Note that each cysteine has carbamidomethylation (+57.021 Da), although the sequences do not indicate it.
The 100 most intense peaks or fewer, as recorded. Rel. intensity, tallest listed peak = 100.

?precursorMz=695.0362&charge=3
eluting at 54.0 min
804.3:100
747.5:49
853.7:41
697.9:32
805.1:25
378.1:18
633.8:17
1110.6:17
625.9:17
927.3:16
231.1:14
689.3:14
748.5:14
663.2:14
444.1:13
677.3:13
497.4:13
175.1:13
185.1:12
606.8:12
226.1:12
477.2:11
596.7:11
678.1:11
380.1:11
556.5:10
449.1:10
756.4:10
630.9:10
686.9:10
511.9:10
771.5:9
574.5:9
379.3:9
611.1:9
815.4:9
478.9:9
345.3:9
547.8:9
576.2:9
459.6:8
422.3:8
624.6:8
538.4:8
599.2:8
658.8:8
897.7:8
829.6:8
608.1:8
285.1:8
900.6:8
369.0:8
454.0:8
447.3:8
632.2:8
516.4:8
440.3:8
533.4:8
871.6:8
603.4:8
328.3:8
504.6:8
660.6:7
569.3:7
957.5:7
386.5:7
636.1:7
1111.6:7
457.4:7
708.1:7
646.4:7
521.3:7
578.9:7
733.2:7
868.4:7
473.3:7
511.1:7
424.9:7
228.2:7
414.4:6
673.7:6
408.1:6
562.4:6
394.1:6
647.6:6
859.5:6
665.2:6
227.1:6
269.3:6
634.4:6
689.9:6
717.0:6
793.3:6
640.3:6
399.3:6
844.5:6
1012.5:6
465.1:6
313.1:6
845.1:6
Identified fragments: y15(2+) 804.3, y14(2+) 747.5, y16(2+) 853.7, y13(2+) or b13(2+) 697.9, b3 378.1, y12(2+) 633.8, y11 1110.6, y17(2+) 927.3, b2 231.1, y1 175.1, b4 477.2, y9(2+) 478.9, y3 or y6(2+) 345.3, y11+i 1111.6, y8 859.5
Sequence: DDFVLVQRPGPGLSQEAVR
Probability: 0.99
Chemical formula: C91H147N27O29; Precursor error: +0.5 ppm; Residues whose order the peaks leave open: V6-Q7, P9-G10, G12-V18

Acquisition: Sample species: Mus musculus. Enzyme used for proteolysis: trypsin. Expect fragment mass errors of up to 0.5 m/z.